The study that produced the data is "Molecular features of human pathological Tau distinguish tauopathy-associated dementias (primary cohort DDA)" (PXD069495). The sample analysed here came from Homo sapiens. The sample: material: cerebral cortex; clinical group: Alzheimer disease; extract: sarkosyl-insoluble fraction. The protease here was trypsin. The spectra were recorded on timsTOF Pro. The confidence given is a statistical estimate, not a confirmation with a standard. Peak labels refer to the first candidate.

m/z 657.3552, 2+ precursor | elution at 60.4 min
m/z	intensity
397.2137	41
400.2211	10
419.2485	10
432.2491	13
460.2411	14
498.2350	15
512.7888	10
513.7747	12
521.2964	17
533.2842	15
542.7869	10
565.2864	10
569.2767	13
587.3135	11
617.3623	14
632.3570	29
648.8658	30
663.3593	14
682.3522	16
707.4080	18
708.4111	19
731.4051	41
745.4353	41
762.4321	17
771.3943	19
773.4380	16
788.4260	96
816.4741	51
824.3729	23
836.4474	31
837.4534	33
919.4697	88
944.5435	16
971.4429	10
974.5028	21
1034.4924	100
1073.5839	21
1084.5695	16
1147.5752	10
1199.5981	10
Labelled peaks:
419.2485: y3
533.2842: y4
632.3570: y5
745.4353: y6
816.4741: y7
944.5435: y8
521.2964: y9^2
498.2350: b6
569.2767: b7
682.3522: b8
400.2211: y7-17^2
512.7888: y9-17^2
Putative peptide: ASGGPQALVNIMR (99%)
Mods: none | Formula: C55H96N18O17S | Calculated mass: 1312.6922 Da | Error: +2.8 ppm | Matched intensity: 24% | Bond coverage: 7 of 12 | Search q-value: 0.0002 | From protein: Catenin beta-1 (CTNNB1, P35222) | Location: 317-329 | Peptide ends: one end was not made by the enzyme